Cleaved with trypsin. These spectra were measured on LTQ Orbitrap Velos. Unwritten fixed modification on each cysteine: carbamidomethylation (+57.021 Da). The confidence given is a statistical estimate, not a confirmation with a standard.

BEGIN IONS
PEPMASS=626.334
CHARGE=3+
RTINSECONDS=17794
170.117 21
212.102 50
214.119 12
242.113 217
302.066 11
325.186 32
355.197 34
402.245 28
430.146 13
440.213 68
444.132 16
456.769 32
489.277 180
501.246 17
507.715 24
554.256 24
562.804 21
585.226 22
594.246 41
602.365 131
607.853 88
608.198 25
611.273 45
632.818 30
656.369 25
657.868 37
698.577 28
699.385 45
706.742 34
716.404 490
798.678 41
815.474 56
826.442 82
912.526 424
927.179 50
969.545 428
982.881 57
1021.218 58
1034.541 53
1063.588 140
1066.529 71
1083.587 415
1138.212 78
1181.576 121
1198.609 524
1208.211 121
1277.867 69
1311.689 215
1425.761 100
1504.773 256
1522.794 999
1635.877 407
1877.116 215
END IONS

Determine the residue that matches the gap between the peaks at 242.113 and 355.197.
The gap is 113.084, which matches leucine or isoleucine (L/I), residue mass 113.084.

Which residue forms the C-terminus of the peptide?
The residue is arginine (R).

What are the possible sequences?
(ac)-AQLPNLDNGPVNLSNLR (near certain, 99%)

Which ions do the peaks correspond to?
{"402.245": "y3", "489.277": "y4", "602.365": "y5", "716.404": "y6", "815.474": "y7", "912.526": "y8", "456.769": "y8(2+)", "969.545": "y9", "1083.587": "y10", "1198.609": "y11", "1311.689": "y12", "1522.794": "y14", "1635.877": "y15", "242.113": "b2", "355.197": "b3", "699.385": "y6-17", "1504.773": "y14-18", "214.119": "a2", "212.102": "int. PN", "325.186": "int. LPN", "440.213": "int. PNLD", "554.256": "int. PNLDN", "611.273": "int. PNLDNG"}

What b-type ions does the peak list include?
b2 and b3.